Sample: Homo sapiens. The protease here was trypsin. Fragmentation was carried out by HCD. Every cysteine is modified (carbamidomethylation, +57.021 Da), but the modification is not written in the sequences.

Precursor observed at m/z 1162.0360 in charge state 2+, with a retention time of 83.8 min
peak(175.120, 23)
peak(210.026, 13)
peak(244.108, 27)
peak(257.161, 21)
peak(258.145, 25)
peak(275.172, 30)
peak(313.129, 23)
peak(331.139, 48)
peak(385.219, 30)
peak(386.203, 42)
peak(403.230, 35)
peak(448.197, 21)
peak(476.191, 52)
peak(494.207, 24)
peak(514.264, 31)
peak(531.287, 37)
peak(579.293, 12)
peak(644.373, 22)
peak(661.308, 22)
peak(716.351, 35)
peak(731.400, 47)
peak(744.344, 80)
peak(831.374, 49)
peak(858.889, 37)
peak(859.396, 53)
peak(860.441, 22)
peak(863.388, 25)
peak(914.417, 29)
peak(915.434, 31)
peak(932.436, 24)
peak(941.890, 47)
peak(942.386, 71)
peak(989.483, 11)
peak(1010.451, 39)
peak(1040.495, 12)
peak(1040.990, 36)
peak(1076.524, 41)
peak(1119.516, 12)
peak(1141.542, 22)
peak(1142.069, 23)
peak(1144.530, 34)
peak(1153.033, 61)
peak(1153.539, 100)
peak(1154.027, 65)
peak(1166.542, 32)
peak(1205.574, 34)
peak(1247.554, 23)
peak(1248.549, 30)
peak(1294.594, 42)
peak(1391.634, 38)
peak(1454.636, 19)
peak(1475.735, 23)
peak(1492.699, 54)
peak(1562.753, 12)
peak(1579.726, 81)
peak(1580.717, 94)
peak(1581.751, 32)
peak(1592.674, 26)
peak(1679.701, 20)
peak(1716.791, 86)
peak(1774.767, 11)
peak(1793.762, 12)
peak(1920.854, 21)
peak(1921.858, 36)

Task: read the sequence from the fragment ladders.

Converting the precursor at m/z 1162.0360 (2+) to neutral mass gives 2322.057 Da.

y series, C-terminal end first, starting from the mass of water plus a proton (19.018):
y2 275.172: +256.154 = a gap (could be K + Q, in either order)
y3 403.230: +128.058 = Q
y4 531.287: +128.057 = Q
y5 644.373: +113.086 = L/I
y6 731.400: +87.027 = S
y7 860.441: +129.041 = E
y8 989.483: +129.042 = E
y9 1076.524: +87.041 = S
y10 1205.574: +129.050 = E
y11 1391.634: +186.060 = W
y12 1492.699: +101.065 = T
y13 1579.726: +87.027 = S
y14 1716.791: +137.065 = H
Whole peptide (MH+) minus the last y ion: 606.27 = an open gap

b-ion series, N-terminus onward, starting at 1.007 (a proton):
b2 244.108: +243.101 = a gap (could be D + Q, or E + N, or G + W, in either order)
b3 331.139: +87.031 = S
b4 494.207: +163.068 = Y
b6 744.344: +250.137 = a gap (could be H + L/I, in either order)
b7 831.374: +87.030 = S
b8 932.436: +101.062 = T
b10 1247.554: +315.118 = a gap (could be E + W, in either order)
b? 1592.674: +345.120 = an open gap
b? 1679.701: +87.027 = S
b? 1920.854: +241.153 = a gap (could be L/I + Q, in either order)
Last b ion to MH+ minus water: 384.20 = an open gap

Joining the ladders at b 494.207 and y 1716.791: 113.07 = L/I

What the steps support is [243.101 Da]SYLHSTWESEESLQQ[256.154 Da]; they leave the rest open. Any L could be I.

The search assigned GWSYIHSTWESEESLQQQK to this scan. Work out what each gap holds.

243.101 = GW (calculated 243.101)
256.154 = QK (calculated 256.154)
Its calculated mass is 2322.055 Da, and the precursor gives 2322.057.

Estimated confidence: 99%
Peak assignments:
prec-17(2+) 1153.539
y(13) M+1 1580.717
y(14) 1716.791
y(13) 1579.726
b(6) 744.344
prec-18(2+) 1153.033
y(12) 1492.699
y(14)(2+) M+1 859.396
b(4)-18 476.191
b(7) 831.374
b(3) 331.139
y(6) 731.400
y(3)-17 386.203
y(9) 1076.524
y(11) 1391.634
y(4) 531.287
y(14)(2+) 858.889
b(16) M+1 1921.858
y(3) 403.230
a(6) 716.351
y(10) 1205.574
y(4)-17 514.264
y(15)(2+) 915.434
y(2) 275.172
y(3)-18 385.219
b(10) M+1 1248.549
b(8)-18 914.417
b(2) 244.108
b(13) 1592.674
y(2)-17 258.145
b(4) 494.207
b(8) 932.436
b(3)-18 313.129
b(10) 1247.554
y(7) 860.441
y(5) 644.373
y(2)-18 257.161
b(16) 1920.854
b(14) 1679.701
y(17)(2+) 1040.495
b(15)-18 1774.767
y(8) 989.483